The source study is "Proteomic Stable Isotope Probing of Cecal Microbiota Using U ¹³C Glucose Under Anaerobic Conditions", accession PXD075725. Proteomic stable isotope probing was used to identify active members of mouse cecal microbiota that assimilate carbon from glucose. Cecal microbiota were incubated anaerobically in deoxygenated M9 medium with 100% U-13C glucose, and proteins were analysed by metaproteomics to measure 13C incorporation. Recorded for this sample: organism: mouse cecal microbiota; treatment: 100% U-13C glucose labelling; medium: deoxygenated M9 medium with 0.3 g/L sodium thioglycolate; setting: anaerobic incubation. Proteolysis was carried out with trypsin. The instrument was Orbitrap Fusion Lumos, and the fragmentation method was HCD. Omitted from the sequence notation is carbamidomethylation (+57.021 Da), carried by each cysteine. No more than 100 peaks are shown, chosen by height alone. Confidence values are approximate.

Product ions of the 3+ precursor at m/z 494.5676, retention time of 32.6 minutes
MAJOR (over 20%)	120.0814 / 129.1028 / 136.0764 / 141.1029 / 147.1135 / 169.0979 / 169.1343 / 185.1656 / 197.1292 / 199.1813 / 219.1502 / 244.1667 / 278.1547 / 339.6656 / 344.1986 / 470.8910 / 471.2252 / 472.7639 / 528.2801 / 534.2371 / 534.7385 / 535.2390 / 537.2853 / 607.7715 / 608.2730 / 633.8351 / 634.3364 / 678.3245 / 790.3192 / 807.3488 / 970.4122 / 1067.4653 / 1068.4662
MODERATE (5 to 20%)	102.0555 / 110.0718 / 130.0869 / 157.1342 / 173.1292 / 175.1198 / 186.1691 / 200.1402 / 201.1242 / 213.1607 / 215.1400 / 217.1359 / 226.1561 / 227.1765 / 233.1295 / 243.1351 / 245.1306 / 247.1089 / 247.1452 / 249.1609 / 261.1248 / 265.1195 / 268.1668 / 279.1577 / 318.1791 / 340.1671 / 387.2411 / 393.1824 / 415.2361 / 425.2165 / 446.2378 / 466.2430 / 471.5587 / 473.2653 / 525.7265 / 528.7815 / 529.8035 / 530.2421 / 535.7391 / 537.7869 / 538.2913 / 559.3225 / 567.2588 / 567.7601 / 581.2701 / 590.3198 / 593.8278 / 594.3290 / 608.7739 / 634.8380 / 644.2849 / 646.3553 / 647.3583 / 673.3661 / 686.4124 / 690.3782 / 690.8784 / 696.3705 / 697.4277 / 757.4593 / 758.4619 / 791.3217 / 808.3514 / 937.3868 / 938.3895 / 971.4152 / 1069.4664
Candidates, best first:
* APVFPYYNHDMK - firm, 99%
Modifications: none
Molecular formula: C70H96N16O18S
Cleavages seen: 11 of 11
Ions assigned:
110.0718  immonium H
120.0814  immonium F
129.1028  y1-H2O
130.0869  y1-NH3
136.0764  immonium Y
141.1029  a2
147.1135  y1
169.0979  b2
261.1248  y2-NH3
268.1668  b3
278.1547  y2
279.1577  y2 iso1
344.1986  internal PVF
387.2411  a4
393.1824  y3
415.2361  b4
470.8910  y11(3+)
471.2252  y11(3+) iso1
471.5587  y11(3+) iso2
525.7265  y8-NH3(2+)
530.2421  y4
534.2371  y8(2+)
534.7385  y8(2+) iso1
535.2390  y8(2+) iso2
535.7391  y8(2+) iso3
607.7715  y9(2+)
608.2730  y9(2+) iso1
608.7739  y9(2+) iso2
644.2849  y5
790.3192  y6-NH3
791.3217  y6-NH3 iso1
807.3488  y6
808.3514  y6 iso1
970.4122  y7
971.4152  y7 iso1
1067.4653  y8
1068.4662  y8 iso1
1069.4664  y8 iso2